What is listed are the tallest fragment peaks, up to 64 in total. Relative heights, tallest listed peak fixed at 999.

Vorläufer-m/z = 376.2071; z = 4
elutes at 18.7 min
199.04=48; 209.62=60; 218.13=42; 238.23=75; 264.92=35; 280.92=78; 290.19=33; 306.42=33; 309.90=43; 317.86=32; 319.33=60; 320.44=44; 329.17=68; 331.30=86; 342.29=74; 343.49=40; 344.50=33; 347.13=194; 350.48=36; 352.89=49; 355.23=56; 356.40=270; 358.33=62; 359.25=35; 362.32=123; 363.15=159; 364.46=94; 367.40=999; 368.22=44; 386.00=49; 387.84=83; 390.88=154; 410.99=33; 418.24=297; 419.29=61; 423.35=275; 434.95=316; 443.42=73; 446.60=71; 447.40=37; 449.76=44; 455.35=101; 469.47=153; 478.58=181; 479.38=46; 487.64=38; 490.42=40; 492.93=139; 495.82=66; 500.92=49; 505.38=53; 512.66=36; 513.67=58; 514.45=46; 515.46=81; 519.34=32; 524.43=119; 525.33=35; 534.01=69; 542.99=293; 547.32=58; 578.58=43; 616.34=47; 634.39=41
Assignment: KVNLGKPMSEAEAK 0.99
Formula: C64H112N18O21S; Error: +1.5 ppm; Intensity explained: 32%; Bond coverage: 7 of 13; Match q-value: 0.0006; Neutral mass: 1500.799 Da
Explained peaks: 218.13 is y2 | 342.29 is b3 | 347.13 is y3 | 387.84 is y11^3+ | 418.24 is y4 | 419.29 is y4 M+1 | 434.95 is b8^2+ | 455.35 is b4 | 469.47 is b9-18^2+ | 478.58 is b9^2+ | 515.46 is y10-18^2+ | 524.43 is y10^2+ | 542.99 is b10^2+ | 547.32 is y5

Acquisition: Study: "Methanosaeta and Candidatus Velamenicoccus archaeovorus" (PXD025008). Sample conditions: run type: fraction series; organism: Methanosaeta and Candidatus Velamenicoccus archaeovorus (enrichment culture); material: cells; medium: methanogenic medium with limonene as carbon source; fraction: gel slice 10. Protease for the digest: trypsin. MS/MS on LTQ Orbitrap Velos, fragmentation by CID. Expect fragment mass errors of up to 0.5 m/z.